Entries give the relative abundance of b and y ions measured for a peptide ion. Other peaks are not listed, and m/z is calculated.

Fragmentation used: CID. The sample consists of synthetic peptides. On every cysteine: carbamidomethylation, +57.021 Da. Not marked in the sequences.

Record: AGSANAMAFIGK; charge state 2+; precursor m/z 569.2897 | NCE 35
204.1343	33	y2
216.0979	4	b3
287.1350	8	b4
317.2183	26	y3
369.2044	2	y7²⁺
401.1779	7	b5
426.2258	5	y8²⁺
461.7444	5	y9²⁺
464.2867	46	y4
472.2150	25	b6
505.2604	27	y10²⁺
535.3239	64	y5
603.2555	9	b7
666.3643	100	y6
674.2927	11	b8
737.4014	36	y7
821.3610	11	b9
851.4444	71	y8
922.4815	23	y9
934.4451	47	b10
991.4666	7	b11
1009.5135	8	y10
1066.5350	1	y11

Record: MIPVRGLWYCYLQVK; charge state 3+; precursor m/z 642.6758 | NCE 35
245.1318	5	b2
246.1812	2	y2
299.1807	1	b5²⁺
327.6914	1	b6²⁺
342.1846	1	b3
374.2398	1	y3
384.2335	1	b7²⁺
405.7126	1	y6²⁺
441.2530	1	b4
477.2731	1	b8²⁺
487.2442	2	y7²⁺
487.3239	2	y4
558.8048	1	b9²⁺
580.2839	1	y8²⁺
597.3541	1	b5
638.8201	1	b10²⁺
650.3872	1	y5
654.3755	1	b6
665.3367	1	y10²⁺
720.3517	1	b11²⁺
743.3872	1	y11²⁺
767.4597	1	b7
776.8938	1	b12²⁺
792.9214	1	y12²⁺
810.4178	1	y6
840.9231	1	b13²⁺
841.4478	100	y13²⁺
897.9898	1	y14²⁺
953.5389	1	b8
973.4811	1	y7
1116.6023	1	b9
1159.5604	1	y8
1329.6660	1	y10
1439.6963	1	b11

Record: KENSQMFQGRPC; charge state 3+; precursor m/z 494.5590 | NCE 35
179.0485	3	y1
230.1135	1	b4²⁺
245.1156	1	y4²⁺
258.1448	1	b2
276.1013	32	y2
294.1428	2	b5²⁺
309.1448	16	y5²⁺
359.6631	12	b6²⁺
372.1878	3	b3
382.6790	45	y6²⁺
432.2024	5	y3
433.1973	52	b7²⁺
448.1993	13	y7²⁺
459.2198	4	b4
489.2238	75	y4
512.2286	1	y8²⁺
525.7373	3	b9²⁺
555.7446	1	y9²⁺
587.2784	29	b5
603.7878	33	b10²⁺
612.7661	2	y10²⁺
617.2824	100	y5
677.2874	1	y11²⁺
718.3188	72	b6
764.3508	19	y6
865.3873	12	b7
895.3913	2	y7
993.4459	1	b8

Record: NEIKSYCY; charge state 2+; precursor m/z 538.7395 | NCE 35
182.0812	25	y1
243.1396	3	b4²⁺
244.0928	43	b2
342.1118	20	y2
357.1768	48	b3
360.6547	1	y5²⁺
368.1872	1	b6²⁺
417.1967	3	y6²⁺
448.2025	53	b7²⁺
485.2718	4	b4
505.1751	3	y3
572.3038	3	b5
592.2072	8	y4
720.3021	60	y5
735.3672	14	b6
833.3862	100	y6
895.3978	52	b7
962.4288	2	y7

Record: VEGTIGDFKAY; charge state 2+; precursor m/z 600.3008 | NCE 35
182.0812	8	y1
229.1183	20	b2
253.1183	15	y2
286.1397	5	b3
322.1579	1	y5²⁺
381.2133	12	y3
387.1874	14	b4
407.2107	1	y7²⁺
474.2453	1	b9²⁺
486.2453	3	y9²⁺
500.2715	28	b5
509.7638	16	b10²⁺
528.2817	18	y4
550.7666	9	y10²⁺
557.2930	2	b6
643.3086	12	y5
672.3199	8	b7
700.3301	100	y6
813.4141	34	y7
819.3883	7	b8
914.4618	6	y8
947.4833	24	b9
971.4833	53	y9
1018.5204	21	b10
1100.5259	3	y10